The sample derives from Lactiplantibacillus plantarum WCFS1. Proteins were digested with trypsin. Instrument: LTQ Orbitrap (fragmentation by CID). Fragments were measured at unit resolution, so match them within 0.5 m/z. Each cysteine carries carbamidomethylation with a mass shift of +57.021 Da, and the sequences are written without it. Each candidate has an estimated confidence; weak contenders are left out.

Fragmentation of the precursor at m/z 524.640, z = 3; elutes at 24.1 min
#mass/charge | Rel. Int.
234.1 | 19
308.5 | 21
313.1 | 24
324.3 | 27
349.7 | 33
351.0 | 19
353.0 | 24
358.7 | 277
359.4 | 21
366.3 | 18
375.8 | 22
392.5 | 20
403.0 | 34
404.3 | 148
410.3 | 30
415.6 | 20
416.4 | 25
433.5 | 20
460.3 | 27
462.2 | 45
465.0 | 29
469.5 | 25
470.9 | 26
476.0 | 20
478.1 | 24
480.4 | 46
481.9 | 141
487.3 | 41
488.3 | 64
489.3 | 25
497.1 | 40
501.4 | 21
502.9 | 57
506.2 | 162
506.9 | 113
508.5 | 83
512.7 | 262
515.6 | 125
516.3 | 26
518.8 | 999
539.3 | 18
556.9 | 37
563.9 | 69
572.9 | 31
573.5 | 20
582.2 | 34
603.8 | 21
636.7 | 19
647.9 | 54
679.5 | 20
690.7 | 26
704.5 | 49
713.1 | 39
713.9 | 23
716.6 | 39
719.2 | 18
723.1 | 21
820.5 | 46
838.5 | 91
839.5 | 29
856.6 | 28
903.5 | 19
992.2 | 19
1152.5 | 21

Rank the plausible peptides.
#1 EGLKEIGETKLNIK, 0.98

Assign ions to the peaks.
y6^2+ at 358.7; b4-18 at 410.3; y13^3+ at 481.9; y4 at 487.3; y9^2+ at 508.5; precursor-18^3+ at 518.8; y10^2+ at 572.9; y6 at 716.6; b8-18 at 838.5; b8-18 isotope at 839.5; b8 at 856.6

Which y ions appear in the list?
y4, y6, y9, y10 and y13.